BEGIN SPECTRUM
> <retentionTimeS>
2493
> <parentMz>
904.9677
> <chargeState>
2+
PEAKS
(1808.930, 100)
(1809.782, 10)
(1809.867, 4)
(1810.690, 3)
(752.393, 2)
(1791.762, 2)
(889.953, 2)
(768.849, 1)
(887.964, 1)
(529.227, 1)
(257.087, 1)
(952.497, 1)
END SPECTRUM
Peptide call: KIEDNSGLSIYNLGTGK
Conf.: doubtful
Competing matches: KLEDNSGLSIYNLGTGK [doubtful]
Mass alone cannot separate the I and L versions.
Annotated peaks (first sequence):
precursor 1808.930
y7 752.393
y9 952.497

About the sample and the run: The protease here was trypsin.